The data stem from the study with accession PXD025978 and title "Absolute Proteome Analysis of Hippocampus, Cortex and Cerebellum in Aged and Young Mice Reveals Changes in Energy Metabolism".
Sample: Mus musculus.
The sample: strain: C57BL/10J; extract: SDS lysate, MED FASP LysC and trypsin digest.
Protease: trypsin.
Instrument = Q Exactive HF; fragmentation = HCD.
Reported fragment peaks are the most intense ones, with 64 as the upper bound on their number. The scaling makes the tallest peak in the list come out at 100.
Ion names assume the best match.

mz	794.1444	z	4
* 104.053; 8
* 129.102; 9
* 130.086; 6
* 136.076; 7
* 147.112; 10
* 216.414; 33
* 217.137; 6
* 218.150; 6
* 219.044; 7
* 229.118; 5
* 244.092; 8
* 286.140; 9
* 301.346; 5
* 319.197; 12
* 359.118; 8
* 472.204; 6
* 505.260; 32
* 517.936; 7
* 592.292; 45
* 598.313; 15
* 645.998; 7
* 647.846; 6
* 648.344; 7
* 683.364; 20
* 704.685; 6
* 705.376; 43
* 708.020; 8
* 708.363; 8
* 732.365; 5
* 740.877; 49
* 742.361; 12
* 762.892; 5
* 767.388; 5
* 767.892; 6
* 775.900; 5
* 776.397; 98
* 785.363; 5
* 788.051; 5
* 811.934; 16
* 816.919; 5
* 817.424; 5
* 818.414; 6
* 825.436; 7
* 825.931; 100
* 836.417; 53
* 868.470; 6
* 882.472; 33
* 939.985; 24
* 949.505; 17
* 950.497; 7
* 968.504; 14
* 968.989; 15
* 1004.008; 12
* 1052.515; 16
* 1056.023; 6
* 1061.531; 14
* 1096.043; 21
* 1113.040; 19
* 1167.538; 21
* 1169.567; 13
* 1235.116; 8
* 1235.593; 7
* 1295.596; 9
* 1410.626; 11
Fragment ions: 147.112: y1 +K; 218.150: y2 +A; 319.197: y3 +T; 505.260: y5 +GE; 592.292: y6 +S; 705.376: y7 +L; 836.417: y8 +M; 949.505: y9 +I; 1052.515: y10 +C; 1167.538: y11 +D; 1295.596: y13 +GA; 1410.626: y14 +D; 598.313: b11++; 647.846: b12++ +V; 683.364: b13++ +A; 740.877: b14++ +N[Deamidated]; 776.397: b15++ +A; 517.936: b15+++; 825.931: b16++ +V; 882.472: b17++ +L; 939.985: b18++ +D; 968.504: b19++ +G; 645.998: b19+++; 1004.008: b20++ +A; 1061.531: b21++ +D; 708.020: b21+++; 1113.040: b22++ +C; 742.361: b22+++; 1169.567: b23++ +I; 129.102: y1-H2O; 130.086: y1-NH3; 818.414: y8-H2O; 732.365: b14-NH3++; 767.388: b15-H2O++; 816.919: b16-H2O++; 817.424: b16-NH3++; 219.044: DC internal; 229.118: LD internal; 244.092: DGA internal; 286.140: DVA internal; 359.118: DGAD internal; 104.053: imm(M); 648.344: b12++ 13C; 767.892: b15-H2O++ 13C
Putative peptide: KPRPTRAEGSDVAN[Deamidated]AVLDGADCIMLSGETAK (near certain)
Molecular formula: C131H221N39O48S2 | Calculated monoisotopic mass: 3172.5493 Da | Backbone bonds with an ion: 19 of 30 | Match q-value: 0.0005 | Taxon: Mus musculus | Observed mass: 3172.548 Da | Residues whose order the peaks leave open: K1-D11, G27-E28